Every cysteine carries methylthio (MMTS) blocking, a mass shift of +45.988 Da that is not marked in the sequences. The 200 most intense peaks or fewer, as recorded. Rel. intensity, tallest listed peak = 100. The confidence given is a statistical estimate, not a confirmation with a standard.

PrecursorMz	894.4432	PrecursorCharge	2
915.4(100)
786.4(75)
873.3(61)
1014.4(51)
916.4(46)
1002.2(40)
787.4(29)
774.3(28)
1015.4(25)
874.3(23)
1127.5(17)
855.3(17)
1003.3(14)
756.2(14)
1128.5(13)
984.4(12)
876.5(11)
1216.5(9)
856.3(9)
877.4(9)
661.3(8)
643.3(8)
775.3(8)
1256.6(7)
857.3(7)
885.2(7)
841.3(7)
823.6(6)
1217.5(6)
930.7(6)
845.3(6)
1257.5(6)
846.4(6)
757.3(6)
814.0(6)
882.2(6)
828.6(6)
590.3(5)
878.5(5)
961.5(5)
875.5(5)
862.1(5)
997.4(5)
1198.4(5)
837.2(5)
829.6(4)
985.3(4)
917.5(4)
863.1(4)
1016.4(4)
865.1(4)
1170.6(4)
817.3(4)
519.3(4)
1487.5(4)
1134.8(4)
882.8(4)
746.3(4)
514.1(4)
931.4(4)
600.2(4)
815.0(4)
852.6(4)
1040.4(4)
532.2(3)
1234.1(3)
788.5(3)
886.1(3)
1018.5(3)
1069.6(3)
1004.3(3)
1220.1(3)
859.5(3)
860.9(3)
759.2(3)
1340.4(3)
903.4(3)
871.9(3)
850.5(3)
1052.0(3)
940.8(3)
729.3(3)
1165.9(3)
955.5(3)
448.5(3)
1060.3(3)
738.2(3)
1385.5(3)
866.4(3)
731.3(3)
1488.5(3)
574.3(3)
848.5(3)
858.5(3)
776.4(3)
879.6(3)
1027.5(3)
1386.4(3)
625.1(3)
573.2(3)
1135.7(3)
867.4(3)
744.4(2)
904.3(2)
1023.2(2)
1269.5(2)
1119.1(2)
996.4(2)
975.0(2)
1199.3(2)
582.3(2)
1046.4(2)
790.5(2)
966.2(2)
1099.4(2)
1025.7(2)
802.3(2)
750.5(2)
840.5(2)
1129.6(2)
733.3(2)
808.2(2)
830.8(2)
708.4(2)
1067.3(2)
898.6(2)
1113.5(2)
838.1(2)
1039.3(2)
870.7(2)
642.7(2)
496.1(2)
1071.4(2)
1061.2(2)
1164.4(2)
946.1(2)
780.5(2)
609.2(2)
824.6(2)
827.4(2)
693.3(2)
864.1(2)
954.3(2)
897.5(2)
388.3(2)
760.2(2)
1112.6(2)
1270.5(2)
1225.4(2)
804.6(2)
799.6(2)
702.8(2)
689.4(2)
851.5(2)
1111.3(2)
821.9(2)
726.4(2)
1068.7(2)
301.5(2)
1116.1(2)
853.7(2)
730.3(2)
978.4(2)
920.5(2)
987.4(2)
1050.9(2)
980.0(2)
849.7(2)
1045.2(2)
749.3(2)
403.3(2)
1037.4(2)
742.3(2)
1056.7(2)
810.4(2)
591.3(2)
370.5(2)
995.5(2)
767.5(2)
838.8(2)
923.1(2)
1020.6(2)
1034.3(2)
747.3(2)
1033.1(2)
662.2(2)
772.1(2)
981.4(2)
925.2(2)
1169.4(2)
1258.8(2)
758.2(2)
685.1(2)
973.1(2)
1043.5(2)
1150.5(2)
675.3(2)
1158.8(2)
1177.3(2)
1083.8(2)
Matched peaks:
| m/z | ion |
|---|---|
| 915.4 | y9 |
| 786.4 | y8 |
| 873.3 | b8 |
| 1014.4 | y10 |
| 916.4 | y9 isotope |
| 1002.2 | b9 |
| 787.4 | y8 isotope |
| 774.3 | b7 |
| 1015.4 | y10 isotope |
| 874.3 | b8 isotope |
| 1127.5 | y11 |
| 855.3 | b8-H2O |
| 1003.3 | b9 isotope |
| 756.2 | b7-H2O |
| 1128.5 | y11 isotope |
| 984.4 | b9-H2O |
| 856.3 | b8-H2O isotope |
| 661.3 | b6 |
| 643.3 | b6-H2O |
| 775.3 | b7 isotope |
| 1256.6 | y12 |
| 1257.5 | y12 isotope |
| 757.3 | b7-H2O isotope |
| 590.3 | y6 |
| 1198.4 | b11 |
| 985.3 | b9-H2O isotope |
| 519.3 | y5 |
| 746.3 | a7 |
| 514.1 | b5-H2O |
| 532.2 | b5 |
| 1269.5 | b12 |
| 1199.3 | b11 isotope |
| 1099.4 | b10 |
| 1270.5 | b12 isotope |
| 591.3 | y6 isotope |
| 662.2 | b6 isotope |
Suggested sequence: SGEEEELVEPVAAFGPK [confident, 99%]
Error: +5.2 ppm; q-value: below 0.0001; From protein: 26S proteasome non-ATPase regulatory subunit 1 (BEMITA_LOCUS10202, A0A9P0F4G4); Organism: Bemisia tabaci; Residues the ladder does not order: S1-E5, A13-K17

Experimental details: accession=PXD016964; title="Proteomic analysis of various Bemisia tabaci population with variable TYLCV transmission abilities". Organism of origin: Bemisia tabaci. Recorded for this sample: material: whole adult insects; medium: cotton seedlings. Proteins were proteolysed with trypsin. Acquisition was done on LTQ Orbitrap Velos. Fragments were measured at unit resolution, so match them within 0.5 m/z.